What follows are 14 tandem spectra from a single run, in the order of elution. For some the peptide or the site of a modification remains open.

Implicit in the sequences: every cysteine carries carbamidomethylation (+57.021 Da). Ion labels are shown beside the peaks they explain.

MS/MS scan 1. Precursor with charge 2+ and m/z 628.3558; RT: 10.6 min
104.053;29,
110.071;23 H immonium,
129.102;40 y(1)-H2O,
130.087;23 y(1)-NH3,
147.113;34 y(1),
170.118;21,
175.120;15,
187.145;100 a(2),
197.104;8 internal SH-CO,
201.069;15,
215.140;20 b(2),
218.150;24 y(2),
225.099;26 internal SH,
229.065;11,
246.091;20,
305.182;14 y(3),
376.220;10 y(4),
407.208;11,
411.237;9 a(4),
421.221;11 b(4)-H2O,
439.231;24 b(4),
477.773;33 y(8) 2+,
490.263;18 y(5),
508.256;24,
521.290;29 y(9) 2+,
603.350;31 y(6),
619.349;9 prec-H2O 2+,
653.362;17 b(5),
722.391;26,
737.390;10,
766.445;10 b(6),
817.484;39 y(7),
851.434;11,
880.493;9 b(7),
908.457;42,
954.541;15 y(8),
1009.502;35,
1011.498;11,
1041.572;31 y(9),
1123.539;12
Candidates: {"TLSHK(hib)LNASAK": "90%"}

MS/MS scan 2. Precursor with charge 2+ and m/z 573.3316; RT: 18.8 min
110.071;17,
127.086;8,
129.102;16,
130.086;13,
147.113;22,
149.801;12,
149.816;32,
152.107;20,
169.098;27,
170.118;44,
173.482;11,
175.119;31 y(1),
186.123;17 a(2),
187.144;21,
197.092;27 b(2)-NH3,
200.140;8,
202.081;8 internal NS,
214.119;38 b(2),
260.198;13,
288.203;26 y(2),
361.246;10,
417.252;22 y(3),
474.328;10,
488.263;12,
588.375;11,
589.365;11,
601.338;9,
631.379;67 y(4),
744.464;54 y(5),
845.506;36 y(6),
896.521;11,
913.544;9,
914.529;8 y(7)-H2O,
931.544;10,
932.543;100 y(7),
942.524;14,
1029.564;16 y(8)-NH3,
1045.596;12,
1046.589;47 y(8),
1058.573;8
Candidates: {"VNSTLK(hib)ELR": "45%", "VNSTIK(hib)ELR": "45%"}
Mass alone cannot separate the I and L versions.

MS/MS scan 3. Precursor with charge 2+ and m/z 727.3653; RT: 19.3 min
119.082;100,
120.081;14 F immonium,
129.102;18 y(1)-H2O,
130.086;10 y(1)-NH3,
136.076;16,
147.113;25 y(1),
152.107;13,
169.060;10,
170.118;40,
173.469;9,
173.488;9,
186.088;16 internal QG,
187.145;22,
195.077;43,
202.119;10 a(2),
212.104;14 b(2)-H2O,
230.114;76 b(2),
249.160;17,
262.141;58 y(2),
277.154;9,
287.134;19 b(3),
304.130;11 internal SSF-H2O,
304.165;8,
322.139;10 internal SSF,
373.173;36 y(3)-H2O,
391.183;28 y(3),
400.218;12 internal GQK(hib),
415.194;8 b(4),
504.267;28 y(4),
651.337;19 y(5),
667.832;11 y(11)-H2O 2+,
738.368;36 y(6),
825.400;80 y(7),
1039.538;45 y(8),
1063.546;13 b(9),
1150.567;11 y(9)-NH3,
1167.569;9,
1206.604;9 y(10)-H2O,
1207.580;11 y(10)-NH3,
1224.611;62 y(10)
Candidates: {"TQGQK(hib)SSFLEDK": "90%"}

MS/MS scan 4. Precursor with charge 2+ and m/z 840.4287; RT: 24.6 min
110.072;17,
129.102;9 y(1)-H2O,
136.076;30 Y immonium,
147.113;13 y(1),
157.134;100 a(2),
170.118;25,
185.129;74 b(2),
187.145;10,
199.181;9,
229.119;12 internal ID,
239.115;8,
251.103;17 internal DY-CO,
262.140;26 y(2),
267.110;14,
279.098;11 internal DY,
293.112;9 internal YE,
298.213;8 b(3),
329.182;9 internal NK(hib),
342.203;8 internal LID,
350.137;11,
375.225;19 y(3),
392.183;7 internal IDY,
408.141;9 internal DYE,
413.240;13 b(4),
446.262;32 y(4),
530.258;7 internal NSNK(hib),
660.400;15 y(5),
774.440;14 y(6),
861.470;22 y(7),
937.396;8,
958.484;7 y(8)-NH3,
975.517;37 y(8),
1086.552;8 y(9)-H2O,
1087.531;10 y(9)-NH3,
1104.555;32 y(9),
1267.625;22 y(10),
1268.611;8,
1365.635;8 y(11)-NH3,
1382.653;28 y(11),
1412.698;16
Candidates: {"ALIDYENSNK(hib)ALDK": "90%"}

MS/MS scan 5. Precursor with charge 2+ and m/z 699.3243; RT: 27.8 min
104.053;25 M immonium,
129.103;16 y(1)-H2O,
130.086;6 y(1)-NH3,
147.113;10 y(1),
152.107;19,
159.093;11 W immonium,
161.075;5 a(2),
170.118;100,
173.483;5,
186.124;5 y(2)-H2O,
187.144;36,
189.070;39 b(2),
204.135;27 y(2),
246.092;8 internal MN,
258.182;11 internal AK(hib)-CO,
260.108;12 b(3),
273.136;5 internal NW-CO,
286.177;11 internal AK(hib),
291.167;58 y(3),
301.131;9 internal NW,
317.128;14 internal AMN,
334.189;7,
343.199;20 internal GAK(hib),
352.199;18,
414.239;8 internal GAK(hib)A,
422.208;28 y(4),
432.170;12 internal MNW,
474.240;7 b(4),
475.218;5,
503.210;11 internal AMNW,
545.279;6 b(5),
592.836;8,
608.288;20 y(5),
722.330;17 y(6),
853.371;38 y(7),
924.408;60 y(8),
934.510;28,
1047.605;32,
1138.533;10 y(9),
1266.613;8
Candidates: {"MGAK(hib)AMNWMSGK": "90%"}

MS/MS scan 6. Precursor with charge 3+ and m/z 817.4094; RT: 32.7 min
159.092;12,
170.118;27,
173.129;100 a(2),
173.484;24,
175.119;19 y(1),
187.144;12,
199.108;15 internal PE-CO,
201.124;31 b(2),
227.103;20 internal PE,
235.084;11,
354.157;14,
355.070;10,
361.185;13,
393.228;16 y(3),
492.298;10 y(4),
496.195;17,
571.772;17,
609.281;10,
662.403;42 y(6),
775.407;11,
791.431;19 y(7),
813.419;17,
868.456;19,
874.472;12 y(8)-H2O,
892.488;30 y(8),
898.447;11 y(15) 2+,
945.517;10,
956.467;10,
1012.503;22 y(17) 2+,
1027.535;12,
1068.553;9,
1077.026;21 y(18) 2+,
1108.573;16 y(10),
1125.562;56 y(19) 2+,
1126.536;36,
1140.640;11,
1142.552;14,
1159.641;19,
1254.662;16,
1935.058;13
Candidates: {"SLPELDRDK(hib)SDSETEGLVFAR": "85%"}

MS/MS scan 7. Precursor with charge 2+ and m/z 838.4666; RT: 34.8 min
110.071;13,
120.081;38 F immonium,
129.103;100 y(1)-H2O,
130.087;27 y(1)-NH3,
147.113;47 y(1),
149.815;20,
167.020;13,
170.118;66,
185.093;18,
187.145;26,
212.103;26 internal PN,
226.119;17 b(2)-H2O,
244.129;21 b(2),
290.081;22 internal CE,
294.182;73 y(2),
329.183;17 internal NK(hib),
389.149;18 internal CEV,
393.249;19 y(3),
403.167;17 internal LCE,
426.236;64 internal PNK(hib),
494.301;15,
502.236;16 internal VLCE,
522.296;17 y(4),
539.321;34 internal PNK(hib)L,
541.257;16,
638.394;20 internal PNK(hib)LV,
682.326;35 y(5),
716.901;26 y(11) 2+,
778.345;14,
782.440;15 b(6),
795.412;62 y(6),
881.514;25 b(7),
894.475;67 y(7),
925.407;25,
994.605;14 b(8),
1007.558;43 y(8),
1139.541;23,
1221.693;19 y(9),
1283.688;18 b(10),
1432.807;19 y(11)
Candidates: {"KDPNK(hib)LVLCEVFK": "90%"}

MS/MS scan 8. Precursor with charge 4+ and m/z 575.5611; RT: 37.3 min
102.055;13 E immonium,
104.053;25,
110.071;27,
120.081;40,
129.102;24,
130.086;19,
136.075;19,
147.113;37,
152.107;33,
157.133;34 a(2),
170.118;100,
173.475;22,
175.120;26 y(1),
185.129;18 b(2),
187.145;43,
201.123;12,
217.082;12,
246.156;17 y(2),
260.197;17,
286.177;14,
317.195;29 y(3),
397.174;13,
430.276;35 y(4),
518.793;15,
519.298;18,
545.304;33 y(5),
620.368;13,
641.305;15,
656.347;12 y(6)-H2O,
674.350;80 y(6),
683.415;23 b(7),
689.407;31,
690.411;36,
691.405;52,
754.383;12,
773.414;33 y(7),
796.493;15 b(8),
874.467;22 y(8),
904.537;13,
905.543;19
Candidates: {"AIAK(hib)GVGIISEGNETVEDIAAR": "80%"}

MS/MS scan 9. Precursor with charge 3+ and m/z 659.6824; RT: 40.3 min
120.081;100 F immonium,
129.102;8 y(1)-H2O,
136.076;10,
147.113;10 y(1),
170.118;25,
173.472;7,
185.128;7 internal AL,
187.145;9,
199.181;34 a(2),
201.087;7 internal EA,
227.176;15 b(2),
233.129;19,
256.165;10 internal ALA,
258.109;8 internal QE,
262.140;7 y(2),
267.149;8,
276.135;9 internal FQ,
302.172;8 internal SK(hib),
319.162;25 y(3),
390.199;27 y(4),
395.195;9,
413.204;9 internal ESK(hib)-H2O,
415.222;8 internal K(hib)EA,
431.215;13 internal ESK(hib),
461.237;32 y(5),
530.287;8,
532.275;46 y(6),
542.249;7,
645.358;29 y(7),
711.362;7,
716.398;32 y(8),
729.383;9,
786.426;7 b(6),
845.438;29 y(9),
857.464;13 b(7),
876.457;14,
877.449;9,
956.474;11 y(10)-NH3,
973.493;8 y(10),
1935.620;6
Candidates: {"LIESK(hib)EAFQEALAAAGDK": "90%"}

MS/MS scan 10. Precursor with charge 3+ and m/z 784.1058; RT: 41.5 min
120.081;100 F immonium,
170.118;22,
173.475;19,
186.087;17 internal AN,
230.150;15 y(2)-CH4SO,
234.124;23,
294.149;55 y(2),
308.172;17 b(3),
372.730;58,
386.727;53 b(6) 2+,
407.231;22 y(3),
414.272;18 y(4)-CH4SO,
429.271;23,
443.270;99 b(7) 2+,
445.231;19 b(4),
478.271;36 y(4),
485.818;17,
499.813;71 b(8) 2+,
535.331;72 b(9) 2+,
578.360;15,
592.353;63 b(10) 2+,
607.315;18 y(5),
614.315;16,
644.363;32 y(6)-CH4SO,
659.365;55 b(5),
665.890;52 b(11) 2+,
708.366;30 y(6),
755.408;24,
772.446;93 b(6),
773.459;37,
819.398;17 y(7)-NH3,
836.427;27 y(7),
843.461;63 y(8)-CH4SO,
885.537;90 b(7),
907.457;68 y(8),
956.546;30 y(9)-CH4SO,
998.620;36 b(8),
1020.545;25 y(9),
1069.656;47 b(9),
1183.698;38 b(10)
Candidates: {"GLHHK(hib)ILLANFLAQTEALM(ox)K": "90%"}

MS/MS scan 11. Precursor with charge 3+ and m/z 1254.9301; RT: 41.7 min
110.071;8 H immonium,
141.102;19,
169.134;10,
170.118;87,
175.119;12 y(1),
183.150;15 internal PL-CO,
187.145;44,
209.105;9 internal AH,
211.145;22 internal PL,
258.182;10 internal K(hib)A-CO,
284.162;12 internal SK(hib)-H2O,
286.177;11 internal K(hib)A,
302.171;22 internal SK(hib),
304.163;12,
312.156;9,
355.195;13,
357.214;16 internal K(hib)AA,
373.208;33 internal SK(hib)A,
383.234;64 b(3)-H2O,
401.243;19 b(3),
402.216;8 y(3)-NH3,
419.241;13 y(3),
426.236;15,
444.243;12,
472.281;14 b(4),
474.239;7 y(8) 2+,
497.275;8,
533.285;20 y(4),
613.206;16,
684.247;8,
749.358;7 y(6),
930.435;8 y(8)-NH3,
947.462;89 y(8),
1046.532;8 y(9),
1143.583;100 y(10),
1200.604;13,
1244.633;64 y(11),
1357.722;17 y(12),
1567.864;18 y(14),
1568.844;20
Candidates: {"VSK(hib)AAADLMTYCDAHACEDPLITPVPTSENPFR": "40%"}

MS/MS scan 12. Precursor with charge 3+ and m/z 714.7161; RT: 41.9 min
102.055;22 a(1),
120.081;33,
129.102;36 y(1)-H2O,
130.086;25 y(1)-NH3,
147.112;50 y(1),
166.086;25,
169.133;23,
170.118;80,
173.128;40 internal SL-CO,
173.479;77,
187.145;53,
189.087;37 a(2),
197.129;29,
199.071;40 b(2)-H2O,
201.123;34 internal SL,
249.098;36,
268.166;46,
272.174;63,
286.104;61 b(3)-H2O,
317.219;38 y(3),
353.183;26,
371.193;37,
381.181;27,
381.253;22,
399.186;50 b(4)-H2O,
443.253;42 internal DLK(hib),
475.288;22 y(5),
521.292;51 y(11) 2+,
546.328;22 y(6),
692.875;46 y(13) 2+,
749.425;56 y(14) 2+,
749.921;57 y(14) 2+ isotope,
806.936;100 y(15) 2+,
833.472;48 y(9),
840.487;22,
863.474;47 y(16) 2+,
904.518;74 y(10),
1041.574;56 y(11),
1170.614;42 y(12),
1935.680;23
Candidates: {"ESSLIDLK(hib)EHASSLASAGLK": "90%"}

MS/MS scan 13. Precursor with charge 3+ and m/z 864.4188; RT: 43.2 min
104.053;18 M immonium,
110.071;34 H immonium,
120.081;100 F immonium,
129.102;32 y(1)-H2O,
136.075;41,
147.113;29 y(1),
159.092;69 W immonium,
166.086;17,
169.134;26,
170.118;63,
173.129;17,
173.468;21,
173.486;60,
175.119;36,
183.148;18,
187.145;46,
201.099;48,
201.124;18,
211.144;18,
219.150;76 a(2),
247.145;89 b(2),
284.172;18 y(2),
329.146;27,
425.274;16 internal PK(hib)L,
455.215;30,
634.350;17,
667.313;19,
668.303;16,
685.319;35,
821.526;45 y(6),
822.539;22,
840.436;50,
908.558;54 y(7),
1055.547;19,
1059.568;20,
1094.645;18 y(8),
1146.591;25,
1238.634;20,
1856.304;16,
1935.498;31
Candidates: {"VFIWTCDDASGNMWSPK(hib)LLHK": "40%"}

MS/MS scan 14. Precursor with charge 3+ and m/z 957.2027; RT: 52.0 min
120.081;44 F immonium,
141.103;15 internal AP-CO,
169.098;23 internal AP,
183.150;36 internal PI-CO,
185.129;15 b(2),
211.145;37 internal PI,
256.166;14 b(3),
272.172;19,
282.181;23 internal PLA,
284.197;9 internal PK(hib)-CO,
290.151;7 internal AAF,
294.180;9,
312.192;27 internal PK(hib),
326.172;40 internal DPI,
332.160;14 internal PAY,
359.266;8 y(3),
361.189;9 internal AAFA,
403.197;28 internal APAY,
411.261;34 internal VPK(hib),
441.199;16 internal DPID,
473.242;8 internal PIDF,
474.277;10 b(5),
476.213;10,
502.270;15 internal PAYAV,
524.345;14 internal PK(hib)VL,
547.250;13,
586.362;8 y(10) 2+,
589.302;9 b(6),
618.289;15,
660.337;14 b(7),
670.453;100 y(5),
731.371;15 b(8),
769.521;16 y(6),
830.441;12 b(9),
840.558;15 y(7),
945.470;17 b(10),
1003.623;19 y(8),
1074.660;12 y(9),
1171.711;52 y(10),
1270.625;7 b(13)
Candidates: {"IAAFADAAVDPIDFPLAPAYAVPK(hib)VLK": "90%"}

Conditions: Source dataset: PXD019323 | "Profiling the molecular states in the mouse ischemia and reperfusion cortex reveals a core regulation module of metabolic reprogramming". The sample material stems from Mus musculus. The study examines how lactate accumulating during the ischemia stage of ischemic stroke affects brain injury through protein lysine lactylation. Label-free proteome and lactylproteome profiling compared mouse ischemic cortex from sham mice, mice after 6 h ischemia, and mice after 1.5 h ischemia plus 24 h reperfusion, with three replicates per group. The protease used was trypsin. Precursors were fragmented using HCD; instrument: Q Exactive Plus.